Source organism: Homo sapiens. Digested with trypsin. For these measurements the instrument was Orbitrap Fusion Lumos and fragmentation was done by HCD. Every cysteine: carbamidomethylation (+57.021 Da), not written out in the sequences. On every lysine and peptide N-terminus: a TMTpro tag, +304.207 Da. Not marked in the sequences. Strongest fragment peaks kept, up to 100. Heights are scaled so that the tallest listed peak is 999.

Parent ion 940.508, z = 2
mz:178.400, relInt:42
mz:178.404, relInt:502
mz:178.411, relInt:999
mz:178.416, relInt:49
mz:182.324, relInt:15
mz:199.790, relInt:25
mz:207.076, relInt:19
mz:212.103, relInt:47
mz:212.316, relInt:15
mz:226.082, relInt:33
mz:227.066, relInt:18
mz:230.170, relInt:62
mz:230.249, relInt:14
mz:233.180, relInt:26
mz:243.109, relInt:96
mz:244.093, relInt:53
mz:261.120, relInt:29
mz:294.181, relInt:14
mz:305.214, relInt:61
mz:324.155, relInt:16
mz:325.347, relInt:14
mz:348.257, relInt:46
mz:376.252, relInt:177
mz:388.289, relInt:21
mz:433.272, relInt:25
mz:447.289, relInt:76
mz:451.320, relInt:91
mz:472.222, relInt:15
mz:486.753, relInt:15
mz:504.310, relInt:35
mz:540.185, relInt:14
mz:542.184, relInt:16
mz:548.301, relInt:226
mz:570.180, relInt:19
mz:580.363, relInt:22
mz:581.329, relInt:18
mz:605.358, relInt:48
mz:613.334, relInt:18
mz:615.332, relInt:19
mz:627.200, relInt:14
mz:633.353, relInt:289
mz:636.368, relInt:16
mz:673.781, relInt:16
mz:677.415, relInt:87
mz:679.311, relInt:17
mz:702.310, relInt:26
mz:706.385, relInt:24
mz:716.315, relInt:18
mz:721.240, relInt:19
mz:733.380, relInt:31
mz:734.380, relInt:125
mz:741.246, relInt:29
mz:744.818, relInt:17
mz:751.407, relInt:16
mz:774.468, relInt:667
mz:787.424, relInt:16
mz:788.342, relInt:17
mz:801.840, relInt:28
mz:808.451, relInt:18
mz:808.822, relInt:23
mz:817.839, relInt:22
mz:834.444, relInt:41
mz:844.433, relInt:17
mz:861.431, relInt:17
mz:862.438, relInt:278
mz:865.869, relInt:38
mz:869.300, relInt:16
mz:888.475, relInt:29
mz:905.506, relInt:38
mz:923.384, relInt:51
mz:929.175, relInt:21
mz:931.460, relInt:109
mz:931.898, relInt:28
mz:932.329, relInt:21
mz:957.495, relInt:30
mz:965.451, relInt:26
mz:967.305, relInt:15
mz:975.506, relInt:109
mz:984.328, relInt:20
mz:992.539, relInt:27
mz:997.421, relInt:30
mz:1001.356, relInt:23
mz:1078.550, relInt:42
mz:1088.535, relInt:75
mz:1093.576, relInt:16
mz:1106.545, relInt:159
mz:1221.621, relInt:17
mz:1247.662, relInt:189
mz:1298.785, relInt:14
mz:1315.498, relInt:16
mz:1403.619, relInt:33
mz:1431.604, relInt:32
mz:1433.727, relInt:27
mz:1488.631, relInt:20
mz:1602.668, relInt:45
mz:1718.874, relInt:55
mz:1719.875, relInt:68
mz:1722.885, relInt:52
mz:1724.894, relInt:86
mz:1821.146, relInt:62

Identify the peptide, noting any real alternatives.
AAGEPGTSMPPEK - 99%

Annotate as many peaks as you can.
intact tag 305.21, internal PPE 324.16, a1 348.26, b1 376.25, b2 447.29, y1 451.32, b3 504.31, y2 580.36, a4 605.36, b4 633.35, y3 677.42, y4 774.47, b6 787.42, b7 888.48, y5 905.51, b8-H2O 957.50, b8 975.51, y6 992.54, a9 1078.55, b9-H2O 1088.54, b9 1106.55, y9 1247.66, y11 1433.73

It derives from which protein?
E3 ubiquitin-protein ligase BRE1A (RNF20, Q5VTR2), residues 9 to 21.

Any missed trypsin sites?
Missed sites: 0.